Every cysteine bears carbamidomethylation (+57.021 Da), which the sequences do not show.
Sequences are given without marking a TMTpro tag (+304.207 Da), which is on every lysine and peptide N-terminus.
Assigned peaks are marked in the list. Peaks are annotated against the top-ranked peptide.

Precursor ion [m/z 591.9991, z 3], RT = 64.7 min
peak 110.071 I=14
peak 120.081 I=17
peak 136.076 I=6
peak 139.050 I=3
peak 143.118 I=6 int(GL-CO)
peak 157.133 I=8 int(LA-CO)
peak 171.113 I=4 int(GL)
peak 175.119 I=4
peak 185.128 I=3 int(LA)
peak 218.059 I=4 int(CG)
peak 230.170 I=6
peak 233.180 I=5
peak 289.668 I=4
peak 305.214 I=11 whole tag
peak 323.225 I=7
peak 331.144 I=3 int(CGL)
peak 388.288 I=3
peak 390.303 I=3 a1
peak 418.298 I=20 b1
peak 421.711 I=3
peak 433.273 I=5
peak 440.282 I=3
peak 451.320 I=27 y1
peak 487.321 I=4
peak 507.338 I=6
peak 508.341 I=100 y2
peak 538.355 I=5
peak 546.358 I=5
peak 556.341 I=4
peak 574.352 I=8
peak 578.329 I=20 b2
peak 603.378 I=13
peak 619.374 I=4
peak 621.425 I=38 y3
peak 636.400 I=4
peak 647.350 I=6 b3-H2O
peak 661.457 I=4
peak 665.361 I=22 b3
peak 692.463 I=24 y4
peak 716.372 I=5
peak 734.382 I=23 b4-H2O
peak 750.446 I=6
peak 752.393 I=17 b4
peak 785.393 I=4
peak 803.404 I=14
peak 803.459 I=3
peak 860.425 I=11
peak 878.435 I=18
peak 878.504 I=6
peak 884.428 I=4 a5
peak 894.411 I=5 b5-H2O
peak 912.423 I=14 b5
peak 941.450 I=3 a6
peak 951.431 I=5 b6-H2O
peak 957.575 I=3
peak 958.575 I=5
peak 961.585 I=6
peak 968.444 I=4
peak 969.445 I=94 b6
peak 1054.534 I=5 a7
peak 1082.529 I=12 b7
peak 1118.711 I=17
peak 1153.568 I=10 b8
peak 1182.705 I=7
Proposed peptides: {"LCSSCGLALGK": 0.99}
Mods: only the fixed ones | Molecular formula: C63[13C]14H134N16[15N]4O22S2 | Monoisotopic mass: 1772.9774 Da | Precursor mass error: -1.1 ppm | Share of listed intensity explained: 66% | Backbone bonds with an ion: 10 of 10 | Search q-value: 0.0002 | Source protein: LIM and calponin homology domains 1 (Limch1, A0A8I5XVC5) | Taxon: Rattus norvegicus | Measured neutral mass: 1772.975 Da
Likely co-fragmented peptide: IGQFQLM[Oxidation]QGK, charge 3, m/z 592.01; its peaks: b3 603.378, y3 636.400, b4 750.446, b5 878.504

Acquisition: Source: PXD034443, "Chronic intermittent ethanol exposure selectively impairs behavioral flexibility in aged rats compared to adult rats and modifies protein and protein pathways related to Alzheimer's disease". This one is from Rattus norvegicus. Sample conditions: material: hippocampus; time: aged (70 weeks old at start); tmt mix: ethanol gavage and water gavage rats; fraction: 16. Digested with trypsin. The experiment used Q Exactive HF as its mass spectrometer.